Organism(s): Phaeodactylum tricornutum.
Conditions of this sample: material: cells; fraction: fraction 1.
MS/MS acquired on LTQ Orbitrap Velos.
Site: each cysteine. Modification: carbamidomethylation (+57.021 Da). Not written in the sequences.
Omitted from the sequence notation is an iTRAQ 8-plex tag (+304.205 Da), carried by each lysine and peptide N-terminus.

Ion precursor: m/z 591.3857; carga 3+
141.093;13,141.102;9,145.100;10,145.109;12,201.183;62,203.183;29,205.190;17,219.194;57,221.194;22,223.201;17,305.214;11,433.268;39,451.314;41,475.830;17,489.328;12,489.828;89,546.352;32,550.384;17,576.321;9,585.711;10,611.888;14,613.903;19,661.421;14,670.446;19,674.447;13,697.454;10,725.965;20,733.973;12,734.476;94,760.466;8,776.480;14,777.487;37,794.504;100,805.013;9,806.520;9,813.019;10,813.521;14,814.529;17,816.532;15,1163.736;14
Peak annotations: 451.314 = y1 +K, 550.384 = y2 +V, 697.454 = y3 +F, 794.504 = y4 +P, 613.903 = y5(2+) +K, 670.446 = y6(2+) +L, 433.268 = b1 +Q, 546.352 = b2 +L, 489.828 = b3(2+) +K, 611.888 = b5(2+) +PF, 661.421 = b6(2+) +V, 585.711 = p-NH3(3+), 305.214 = intact tag
Peptide call: QLKPFVK
Chance of being right: 99%
Modifications: only the fixed ones
Monoisotopic mass: 1771.1488 Da
Matched intensity: 42%
Precursor neutral mass: 1771.135 Da